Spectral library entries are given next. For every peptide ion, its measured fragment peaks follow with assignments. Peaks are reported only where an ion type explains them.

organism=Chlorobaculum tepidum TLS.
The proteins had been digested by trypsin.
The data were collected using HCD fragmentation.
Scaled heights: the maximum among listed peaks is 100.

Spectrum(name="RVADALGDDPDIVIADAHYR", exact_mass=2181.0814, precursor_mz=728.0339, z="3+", mz=[185.09, 185.13, 187.07, 209.10, 213.09, 284.20, 300.16, 326.17, 328.11, 423.22, 442.24, 513.28, 546.28, 626.36, 661.31, 683.39, 732.34, 798.41, 845.43, 913.44, 944.50, 1125.52, 1238.60], i=[6, 7, 5, 6, 27, 8, 7, 6, 9, 8, 18, 14, 42, 23, 25, 7, 49, 19, 72, 71, 49, 100, 13], ann=["internal-DP-CO", "internal-AL", "internal-AD", "internal-AH", "internal-DP", "internal-VIA", "internal-DAL", "internal-PDI", "internal-DDP", "y7++", "b4", "b5", "y4", "b6", "y5", "b7", "y6", "b8", "y7", "b9", "y8", "b11", "b12"])
Confidence: 0.99

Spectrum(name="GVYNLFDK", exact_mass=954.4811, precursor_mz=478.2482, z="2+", mz=[262.14, 391.20, 409.21, 522.29, 636.34, 782.37, 799.40], i=[43, 30, 47, 22, 44, 13, 100], ann=["y2", "y3-H2O", "y3", "y4", "y5", "y6-NH3", "y6"])
Confidence: 0.99

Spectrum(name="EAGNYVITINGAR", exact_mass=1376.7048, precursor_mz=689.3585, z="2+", mz=[183.08, 187.14, 197.13, 201.09, 215.14, 243.11, 303.18, 335.14, 354.14, 355.12, 372.15, 400.19, 417.22, 517.20, 530.30, 631.35, 726.43, 744.44, 843.50, 1006.57, 1177.64, 1178.63], i=[16, 10, 9, 8, 8, 7, 11, 8, 13, 11, 9, 7, 10, 27, 15, 49, 7, 100, 54, 24, 8, 10], ann=["b2-H2O", "internal-IT-CO", "internal-IT-H2O", "b2", "internal-IT", "internal-AGN", "y3", "internal-GNY", "b4-H2O", "b4-NH3", "b4", "y4-NH3", "y4", "b5-H2O", "y5", "y6", "y7-H2O", "y7", "y8", "y9", "y11", "y11 isotope"])
Confidence: 0.99

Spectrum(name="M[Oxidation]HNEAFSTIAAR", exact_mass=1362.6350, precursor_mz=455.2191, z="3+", mz=[221.10, 229.13, 246.16, 285.10, 300.17, 317.19, 399.14, 430.28, 528.19, 531.33, 535.22, 599.22, 618.36, 746.29, 765.42], i=[23, 19, 17, 41, 20, 100, 27, 79, 66, 58, 13, 71, 69, 16, 13], ann=["b2-CH4SO", "y2-NH3", "y2", "b2", "y3-NH3", "y3", "b3", "y4", "b4", "y5", "b5-CH4SO", "b5", "y6", "b6", "y7"])
Confidence: 0.99

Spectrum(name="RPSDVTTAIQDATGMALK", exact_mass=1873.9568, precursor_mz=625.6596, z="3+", mz=[185.13, 244.09, 260.20, 331.23, 370.19, 405.71, 414.71, 456.22, 458.73, 462.27, 519.30, 555.29, 620.34, 638.32, 656.34, 691.38, 739.37, 757.38, 800.43, 806.41, 810.41, 828.42, 913.51, 916.46, 917.44, 934.47, 941.50, 1047.55], i=[5, 7, 9, 9, 20, 19, 6, 19, 12, 9, 21, 11, 15, 8, 13, 26, 36, 23, 31, 47, 8, 100, 20, 8, 32, 42, 31, 9], ann=["internal-AI", "internal-QD", "y2", "y3", "b7-H2O++", "b8-H2O++", "b8++", "b4", "y9-H2O++", "y4", "y5", "b5", "y6", "b6-H2O", "b6", "y7", "b7-H2O", "b7", "a8", "y8", "b8-H2O", "b8", "a9", "y9-H2O", "y9-NH3", "y9", "b9", "y10"])
Confidence: 0.99